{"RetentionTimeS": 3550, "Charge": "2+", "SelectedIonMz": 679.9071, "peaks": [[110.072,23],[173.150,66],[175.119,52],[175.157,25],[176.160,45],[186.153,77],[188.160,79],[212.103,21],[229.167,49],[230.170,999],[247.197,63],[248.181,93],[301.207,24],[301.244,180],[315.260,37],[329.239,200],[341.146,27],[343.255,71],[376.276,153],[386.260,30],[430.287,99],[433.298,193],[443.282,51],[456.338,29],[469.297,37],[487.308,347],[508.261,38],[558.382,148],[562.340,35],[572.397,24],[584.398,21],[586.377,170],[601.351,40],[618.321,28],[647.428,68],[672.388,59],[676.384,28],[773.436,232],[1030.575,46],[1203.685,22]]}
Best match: [+229.1629]-VTGVPNEGK[+229.1629]
Estimated confidence: 0.99
Close rivals: none
Modified residues: a TMT 6/10/11-plex tag on the N-terminus and a TMT 6/10/11-plex tag on K9 | Calculated monoisotopic mass: 1357.7971 Da | Precursor mass error: +1.9 ppm | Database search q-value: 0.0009 | Precursor neutral mass: 1357.800 Da | Order taken from the database: none
Labelled peaks:
mz,ion
212.103,internal PN
230.170,tag ion
301.244,a1+
329.239,b1+
341.146,internal PNE
376.276,y1+
430.287,b2+
433.298,y2+
469.297,b3-H2O+
487.308,b3+
558.382,a4+
562.340,y3+
586.377,b4+
676.384,y4+
773.436,y5+
1030.575,y8+

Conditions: Organism(s): Emiliania huxleyi. The digest was prepared with trypsin. Which instrument and fragmentation? Q Exactive HF and HCD.